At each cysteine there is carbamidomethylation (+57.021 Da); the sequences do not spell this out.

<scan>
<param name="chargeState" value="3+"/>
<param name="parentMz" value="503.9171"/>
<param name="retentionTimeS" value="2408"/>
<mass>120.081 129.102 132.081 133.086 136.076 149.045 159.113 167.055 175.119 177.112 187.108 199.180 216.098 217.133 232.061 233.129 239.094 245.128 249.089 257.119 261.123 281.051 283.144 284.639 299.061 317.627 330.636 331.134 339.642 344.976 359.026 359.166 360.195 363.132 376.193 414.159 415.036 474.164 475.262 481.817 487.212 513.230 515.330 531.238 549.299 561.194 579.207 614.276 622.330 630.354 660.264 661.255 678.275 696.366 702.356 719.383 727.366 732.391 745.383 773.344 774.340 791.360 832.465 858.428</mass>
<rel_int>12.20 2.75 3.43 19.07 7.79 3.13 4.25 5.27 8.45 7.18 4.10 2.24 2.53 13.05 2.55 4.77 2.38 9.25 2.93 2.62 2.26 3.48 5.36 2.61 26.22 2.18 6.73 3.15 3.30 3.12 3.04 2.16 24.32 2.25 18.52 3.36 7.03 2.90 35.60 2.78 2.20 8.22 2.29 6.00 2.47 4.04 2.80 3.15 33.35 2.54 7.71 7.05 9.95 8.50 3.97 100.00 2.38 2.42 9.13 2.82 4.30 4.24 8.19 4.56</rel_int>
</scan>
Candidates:
1. VSENTM[Oxidation]LPFVSNR (99%)
Formula: C64H104N18O22S
Calculated monoisotopic mass: 1508.7293 Da
Precursor mass error: +0.1 ppm
Intensity explained: 65%
Cleavages seen: 8 of 12
Source protein: Tektin-3 (TEKT3, Q9BXF9)
Protein positions: 75-87
Protein's organism: Homo sapiens
Residues the ladder does not order: V1-S2, E3-T5, S11-N12
Marked peaks: y6 719.383, y4 475.262, y5 622.330, y6 2+ 360.195, y3 376.193, int(PF-CO) 217.133, F immonium 120.081, b6 678.275, int(PF) 245.128, y1 175.119, b5-H2O 513.230, y7 832.465, b6-H2O 660.264, b6-NH3 661.255, b5 531.238, b7-NH3 774.340, a2 159.113, b7 791.360, b2 187.108, y6-NH3 702.356, b6-CH4SO 614.276, int(TM[Oxidation]) 249.089, b7-H2O 773.344, int(NT) 216.098, b7-CH4SO 727.366, int(NTM[Oxidation]) 363.132, y3-NH3 359.166

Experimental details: In terms of species, the sample is from Homo sapiens. Protein cleavage by trypsin. Fragmentation technique: HCD.